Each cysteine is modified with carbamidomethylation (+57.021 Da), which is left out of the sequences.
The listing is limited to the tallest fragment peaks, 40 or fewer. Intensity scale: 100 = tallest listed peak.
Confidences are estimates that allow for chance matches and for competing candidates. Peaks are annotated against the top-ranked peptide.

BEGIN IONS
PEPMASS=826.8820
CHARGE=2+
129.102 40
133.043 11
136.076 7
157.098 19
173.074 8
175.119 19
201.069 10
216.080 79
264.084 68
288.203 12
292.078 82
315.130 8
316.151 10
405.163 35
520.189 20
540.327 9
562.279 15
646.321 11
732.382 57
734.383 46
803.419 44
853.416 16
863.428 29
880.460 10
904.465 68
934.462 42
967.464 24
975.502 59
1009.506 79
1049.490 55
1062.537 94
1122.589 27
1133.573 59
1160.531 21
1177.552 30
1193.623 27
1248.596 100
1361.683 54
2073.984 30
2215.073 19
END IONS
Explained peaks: a1 133.04; y1 175.12; a2 264.08; y2 288.20; b2 292.08; b3 405.16; b4 520.19; y4 562.28; y6 732.38; y7 803.42; y8 904.47; y9 975.50; y10 1062.54; y11 1133.57; y12 1248.60; y13 1361.68
Matches:
1. CMLDASATAGLNCLR	0.99
Monoisotopic mass: 1651.7480 Da
Matched intensity: 55%
Cleavages seen: 11 of 14
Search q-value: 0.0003
Source protein: Uncharacterized protein (NEMVEDRAFT_v1g233881, A7RFJ9)
Location: 155-169
Species: Nematostella vectensis
Observed mass: 1651.749 Da
Order taken from the database: C1-M2, G10-L11, N12-C13

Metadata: Derived from Nematostella vectensis. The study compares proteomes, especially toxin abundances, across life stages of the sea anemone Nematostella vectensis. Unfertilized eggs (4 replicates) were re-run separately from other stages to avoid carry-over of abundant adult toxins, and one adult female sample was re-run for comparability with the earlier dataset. Cleavage enzyme: trypsin. Spectra were acquired on Q Exactive. Note that fragments of known charge are reported as if singly charged.